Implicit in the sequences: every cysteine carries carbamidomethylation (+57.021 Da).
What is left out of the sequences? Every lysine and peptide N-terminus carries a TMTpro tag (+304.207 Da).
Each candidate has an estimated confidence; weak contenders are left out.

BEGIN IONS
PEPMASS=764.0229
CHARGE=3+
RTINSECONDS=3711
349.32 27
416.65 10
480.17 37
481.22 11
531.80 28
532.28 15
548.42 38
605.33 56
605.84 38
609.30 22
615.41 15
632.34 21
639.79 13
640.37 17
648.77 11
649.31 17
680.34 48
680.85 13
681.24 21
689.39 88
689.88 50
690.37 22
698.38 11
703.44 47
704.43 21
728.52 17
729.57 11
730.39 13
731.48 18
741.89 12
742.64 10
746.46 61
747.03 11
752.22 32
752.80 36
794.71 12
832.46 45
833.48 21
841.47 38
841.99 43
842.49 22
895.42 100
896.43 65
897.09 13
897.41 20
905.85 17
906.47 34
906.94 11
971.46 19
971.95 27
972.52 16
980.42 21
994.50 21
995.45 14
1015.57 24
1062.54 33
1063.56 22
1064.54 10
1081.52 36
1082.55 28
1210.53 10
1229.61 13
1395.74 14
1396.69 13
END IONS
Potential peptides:
1. AANAAEN[Deamidated]DFSVSQAEMSSR - 0.95
Modified residues: deamidation on N7
Calculated monoisotopic mass: 2289.0504 Da
Mass error: -1.5 ppm
Backbone bonds with an ion: 12 of 18
From protein: ATP-binding cassette sub-family F member 1 (ABCF1, Q8NE71)
Neutral mass: 2289.047 Da
Order not fixed by the main ion series: A1-A4, N7-D8, S17-R19
Explained peaks: 349.32 = y3, 480.17 = y4, 481.22 = y4 iso1, 605.33 = b9^2+, 609.30 = y5, 632.34 = b4, 639.79 = b10-18^2+, 648.77 = b10^2+, 680.34 = y6, 689.39 = b11-18^2+, 698.38 = b11^2+, 703.44 = b5, 704.43 = b5 iso1, 741.89 = b12^2+, 794.71 = y14^2+, 832.46 = b6, 833.48 = b6 iso1, 841.47 = b14^2+, 895.42 = y8, 896.43 = y8 iso1, 897.09 = b15-18^2+, 905.85 = b15^2+, 971.46 = b16^2+, 994.50 = y9, 995.45 = y9 iso1, 1062.54 = b8, 1063.56 = b8 iso1, 1081.52 = y10, 1082.55 = y10 iso1, 1210.53 = y11-18, 1395.74 = b11, 1396.69 = b11 iso1

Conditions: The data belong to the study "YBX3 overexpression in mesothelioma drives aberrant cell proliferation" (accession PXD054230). The sample originates from Homo sapiens. The study examines changes in RNA-binding proteins in malignant pleural mesothelioma using orthogonal organic phase separation (OOPS). Interfaces (RNA-bound proteins) and inputs (total proteome) of three patient-derived mesothelioma cell lines and healthy primary control cells grown under standard conditions were TMT-multiplexed and analysed, with each deposited result covering all cell lines. Enzyme used for proteolysis: trypsin. Acquired on Orbitrap Fusion Lumos with CID. Fragment tolerance: 0.5 m/z.